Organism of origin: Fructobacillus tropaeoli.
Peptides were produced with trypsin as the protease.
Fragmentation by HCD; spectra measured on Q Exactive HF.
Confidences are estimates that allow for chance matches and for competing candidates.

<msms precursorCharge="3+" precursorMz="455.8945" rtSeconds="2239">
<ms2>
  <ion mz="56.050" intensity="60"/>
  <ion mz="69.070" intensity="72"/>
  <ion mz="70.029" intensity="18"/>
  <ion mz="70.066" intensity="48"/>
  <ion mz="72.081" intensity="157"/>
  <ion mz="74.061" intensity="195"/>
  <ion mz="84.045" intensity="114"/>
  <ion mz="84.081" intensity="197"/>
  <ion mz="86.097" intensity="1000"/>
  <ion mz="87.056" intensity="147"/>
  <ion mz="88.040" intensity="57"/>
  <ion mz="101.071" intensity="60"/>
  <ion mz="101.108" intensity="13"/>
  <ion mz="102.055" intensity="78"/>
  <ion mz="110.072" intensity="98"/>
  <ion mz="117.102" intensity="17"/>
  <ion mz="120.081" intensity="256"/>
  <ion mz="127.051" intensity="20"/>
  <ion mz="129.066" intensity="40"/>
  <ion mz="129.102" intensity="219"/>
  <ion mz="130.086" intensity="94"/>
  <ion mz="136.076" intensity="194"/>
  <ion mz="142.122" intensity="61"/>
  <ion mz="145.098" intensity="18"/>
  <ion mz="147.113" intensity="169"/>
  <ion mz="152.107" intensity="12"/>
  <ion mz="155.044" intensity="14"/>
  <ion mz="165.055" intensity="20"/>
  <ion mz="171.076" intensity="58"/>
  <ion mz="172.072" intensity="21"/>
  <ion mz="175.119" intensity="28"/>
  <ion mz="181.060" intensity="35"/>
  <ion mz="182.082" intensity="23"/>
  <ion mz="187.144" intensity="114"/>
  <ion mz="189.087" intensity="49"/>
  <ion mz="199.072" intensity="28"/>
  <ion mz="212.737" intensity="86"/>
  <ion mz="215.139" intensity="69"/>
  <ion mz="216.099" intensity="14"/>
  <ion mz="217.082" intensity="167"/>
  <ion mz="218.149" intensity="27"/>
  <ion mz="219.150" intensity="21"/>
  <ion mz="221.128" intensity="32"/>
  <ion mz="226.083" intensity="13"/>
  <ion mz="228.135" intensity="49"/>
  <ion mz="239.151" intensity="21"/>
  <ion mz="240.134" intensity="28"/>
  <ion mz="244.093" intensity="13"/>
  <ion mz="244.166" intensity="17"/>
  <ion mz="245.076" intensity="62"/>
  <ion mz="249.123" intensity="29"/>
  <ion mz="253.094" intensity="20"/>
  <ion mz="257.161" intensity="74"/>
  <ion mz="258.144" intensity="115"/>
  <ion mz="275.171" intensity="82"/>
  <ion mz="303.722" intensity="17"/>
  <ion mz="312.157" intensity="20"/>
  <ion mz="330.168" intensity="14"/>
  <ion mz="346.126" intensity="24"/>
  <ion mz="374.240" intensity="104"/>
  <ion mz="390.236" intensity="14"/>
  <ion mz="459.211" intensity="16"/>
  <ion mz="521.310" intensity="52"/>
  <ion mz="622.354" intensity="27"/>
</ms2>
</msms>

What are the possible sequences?
ITDENGNTFVQK 0.99

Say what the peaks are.
| m/z | ion |
|---|---|
| 147.113 | y1+ |
| 74.061 | y1++ |
| 275.171 | y2+ |
| 374.240 | y3+ |
| 521.310 | y4+ |
| 622.354 | y5+ |
| 215.139 | b2+ |
| 330.168 | b3+ |
| 459.211 | b4+ |
| 129.102 | y1-H2O+ |
| 130.086 | y1-NH3+ |
| 257.161 | y2-H2O+ |
| 258.144 | y2-NH3+ |
| 312.157 | b3-H2O+ |
| 187.144 | a2+ |
| 172.072 | internal NG |
| 189.087 | internal TD-CO |
| 199.072 | internal TD-H2O |
| 216.099 | internal NT |
| 217.082 | internal TD |
| 221.128 | internal TF-CO |
| 226.083 | internal EN-H2O |
| 228.135 | internal VQ |
| 244.093 | internal EN |
| 245.076 | internal DE |
| 249.123 | internal TF |
| 346.126 | internal TDE |
| 72.081 | imm(V) |
| 84.045 | imm(E-H2O) |
| 84.081 | imm(K-NH3) |
| 86.097 | imm(L/I) |
| 87.056 | imm(N) |
| 88.040 | imm(D) |
| 101.071 | imm(Q) |
| 101.108 | imm(K) |
| 102.055 | imm(E) |
| 120.081 | imm(F) |

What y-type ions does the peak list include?
y1, y2, y3, y4 and y5.

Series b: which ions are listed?
b2, b3 and b4.

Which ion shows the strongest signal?
m/z 86.097 is imm(L/I): the immonium ion of leucine or isoleucine.